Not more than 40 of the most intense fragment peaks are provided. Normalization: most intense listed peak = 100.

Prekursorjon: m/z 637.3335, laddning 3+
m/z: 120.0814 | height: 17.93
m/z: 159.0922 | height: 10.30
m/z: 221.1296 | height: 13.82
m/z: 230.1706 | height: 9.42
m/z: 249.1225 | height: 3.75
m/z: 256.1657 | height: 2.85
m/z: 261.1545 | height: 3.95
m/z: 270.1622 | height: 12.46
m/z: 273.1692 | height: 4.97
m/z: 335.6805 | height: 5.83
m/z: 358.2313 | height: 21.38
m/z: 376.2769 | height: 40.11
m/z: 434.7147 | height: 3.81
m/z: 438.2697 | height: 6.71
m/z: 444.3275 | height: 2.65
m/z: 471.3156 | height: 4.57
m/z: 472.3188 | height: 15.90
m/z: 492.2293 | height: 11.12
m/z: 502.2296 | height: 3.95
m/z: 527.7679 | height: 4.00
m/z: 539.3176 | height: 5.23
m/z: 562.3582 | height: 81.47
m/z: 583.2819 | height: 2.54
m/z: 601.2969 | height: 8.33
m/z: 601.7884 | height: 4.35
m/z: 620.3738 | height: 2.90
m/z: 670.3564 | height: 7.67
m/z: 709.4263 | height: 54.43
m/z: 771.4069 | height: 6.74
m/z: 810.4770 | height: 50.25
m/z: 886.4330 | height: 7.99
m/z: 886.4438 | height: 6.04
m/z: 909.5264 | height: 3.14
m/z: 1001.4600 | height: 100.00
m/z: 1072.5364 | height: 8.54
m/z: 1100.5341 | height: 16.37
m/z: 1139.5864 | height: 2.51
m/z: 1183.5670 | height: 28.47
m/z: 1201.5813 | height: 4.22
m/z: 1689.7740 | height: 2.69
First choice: [TMT6plex]-AHTMTDDVTFWK[TMT6plex]
Est. probability: 99%
Mods: a TMT 6/10/11-plex tag on the N-terminus and a TMT 6/10/11-plex tag on K12
Chemical formula: C81[13C]8H134N18[15N]2O24S
Mass error: -1.2 ppm
Matched intensity: 87%
Measured neutral mass: 1908.979 Da
Stretches of unproven order: A1-H2
Interpreted peaks: F immonium = 120.0814, W immonium = 159.0922, int(TF-CO) = 221.1296, tag ion = 230.1706, int(TF) = 249.1225, b3-H2O++ = 261.1545, b3++ = 270.1622, y2-NH3++ = 273.1692, b4++ = 335.6805, y1 = 376.2769, b6-H2O++ = 434.7147, b2 = 438.2697, b7-H2O++ = 492.2293, b3 = 539.3176, y2 = 562.3582, b9++ = 601.2969, b4 = 670.3564, y3 = 709.4263, b5 = 771.4069, y4 = 810.4770, b6 = 886.4330, b7 = 1001.4600, a8 = 1072.5364, b8 = 1100.5341, y7 = 1139.5864, b9-H2O = 1183.5670, b9 = 1201.5813

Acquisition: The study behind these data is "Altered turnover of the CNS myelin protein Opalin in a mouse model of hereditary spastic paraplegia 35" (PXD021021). Source organism: Mus musculus. Recorded for this sample: material: brain myelin; mixed conditions: wild type and FA2H knockout at 6, 13 and 17 months. Protein digestion was performed with trypsin. The peptides were measured on LTQ Orbitrap Velos. Note that fragments of known charge are reported as if singly charged.